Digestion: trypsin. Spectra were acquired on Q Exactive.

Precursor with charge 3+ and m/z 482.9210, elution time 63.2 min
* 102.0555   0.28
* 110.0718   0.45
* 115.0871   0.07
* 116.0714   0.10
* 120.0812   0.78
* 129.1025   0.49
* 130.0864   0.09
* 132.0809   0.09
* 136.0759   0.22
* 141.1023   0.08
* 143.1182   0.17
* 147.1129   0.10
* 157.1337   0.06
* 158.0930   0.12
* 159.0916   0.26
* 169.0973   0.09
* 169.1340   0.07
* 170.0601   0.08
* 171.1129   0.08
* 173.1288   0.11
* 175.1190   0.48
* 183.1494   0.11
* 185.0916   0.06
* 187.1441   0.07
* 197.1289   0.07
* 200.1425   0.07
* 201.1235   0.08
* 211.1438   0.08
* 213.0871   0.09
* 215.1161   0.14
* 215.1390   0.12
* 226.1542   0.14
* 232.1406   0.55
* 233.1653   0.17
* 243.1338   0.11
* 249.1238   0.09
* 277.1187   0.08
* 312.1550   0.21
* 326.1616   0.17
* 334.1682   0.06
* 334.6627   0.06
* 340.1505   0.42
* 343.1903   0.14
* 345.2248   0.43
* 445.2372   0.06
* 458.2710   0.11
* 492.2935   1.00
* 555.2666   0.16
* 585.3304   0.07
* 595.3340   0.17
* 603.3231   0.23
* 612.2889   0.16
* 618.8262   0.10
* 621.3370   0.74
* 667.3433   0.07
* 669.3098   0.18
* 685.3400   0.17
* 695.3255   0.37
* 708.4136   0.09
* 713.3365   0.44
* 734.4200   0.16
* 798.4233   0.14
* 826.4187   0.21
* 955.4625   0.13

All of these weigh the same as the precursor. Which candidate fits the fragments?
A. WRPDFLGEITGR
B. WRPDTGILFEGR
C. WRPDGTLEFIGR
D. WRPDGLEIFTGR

The answer is WRPDGTLEFIGR, option C. Number of matched b and y ions: 4 for A, 8 for B, 12 for C and 5 for D.

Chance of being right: 99%
Assignments: 102.0555 = Imm-E, 120.0812 = Imm-F, 143.1182 = int IG-CO, 158.0930 = y1-NH3, 159.0916 = Imm-W, 171.1129 = int IG, 175.1190 = y1, 185.0916 = int PD-CO, 187.1441 = int TL-CO, 197.1289 = int TL-H2O, 213.0871 = int PD, 215.1161 = y2-NH3, 215.1390 = int TL, 232.1406 = y2, 243.1338 = int LE, 249.1238 = int EF-CO, 277.1187 = int EF, 326.1616 = b2-NH3, 343.1903 = b2, 345.2248 = y3, 492.2935 = y4, 555.2666 = b4, 603.3231 = y5-H2O, 612.2889 = b5, 621.3370 = y5, 685.3400 = a6, 695.3255 = b6-H2O, 713.3365 = b6, 734.4200 = y6, 798.4233 = a7, 826.4187 = b7, 955.4625 = b8